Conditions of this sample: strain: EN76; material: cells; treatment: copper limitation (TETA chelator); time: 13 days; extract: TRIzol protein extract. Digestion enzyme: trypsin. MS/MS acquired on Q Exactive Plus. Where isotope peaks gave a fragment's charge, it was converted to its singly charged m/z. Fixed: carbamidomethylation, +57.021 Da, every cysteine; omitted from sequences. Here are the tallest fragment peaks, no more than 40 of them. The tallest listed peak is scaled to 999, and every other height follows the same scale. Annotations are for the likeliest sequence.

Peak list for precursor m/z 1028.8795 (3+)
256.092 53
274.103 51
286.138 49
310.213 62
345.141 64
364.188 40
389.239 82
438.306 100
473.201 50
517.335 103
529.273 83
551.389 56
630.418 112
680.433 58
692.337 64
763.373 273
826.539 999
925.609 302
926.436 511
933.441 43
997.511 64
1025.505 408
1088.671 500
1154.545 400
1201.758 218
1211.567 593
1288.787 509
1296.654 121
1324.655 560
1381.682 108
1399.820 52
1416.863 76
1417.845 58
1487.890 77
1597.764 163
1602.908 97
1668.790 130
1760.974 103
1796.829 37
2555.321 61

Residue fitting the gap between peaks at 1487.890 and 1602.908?
The gap amounts to 115.018; the matching residue is aspartate (D) at residue mass 115.027.

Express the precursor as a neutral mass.
3083.617 Da, i.e. (m/z − 1.00728) × 3.

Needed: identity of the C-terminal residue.
K, that is, lysine.

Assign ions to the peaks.
389.24: y3 +LEK, 517.34: y4 +K, 630.42: y5 +L, 826.54: y7 +PV, 925.61: y8 +V, 1088.67: y9 +Y, 1201.76: y10 +L, 1288.79: y11 +S, 1487.89: y13 +AQ, 1602.91: y14 +D, 1760.97: y16 +GT, 529.27: b5, 692.34: b6 +Y, 763.37: b7 +A, 926.44: b8 +Y, 1025.51: b9 +V, 1154.55: b10 +E, 1211.57: b11 +G, 1324.66: b12 +I, 1381.68: b13 +G, 1668.79: b16 +TDA, 1796.83: b17 +Q, 1399.82: y12-17, 933.44: b18-18^2, 997.51: a9, 1296.65: a12, 256.09: GTD-18 internal, 274.10: GTD internal, 286.14: VEG internal, 310.21: PVL internal, 345.14: GTDA internal, 364.19: SLY internal, 438.31: PVLK internal, 551.39: PVLKL internal, 680.43: PVLKLE internal

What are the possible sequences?
RLSGDYAYVEGIGTDAQSLYVPVLKLEK (0.99)

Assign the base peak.
What appears at m/z 826.539 is y7, namely the last 7 residues (PVLKLEK), charge 1+.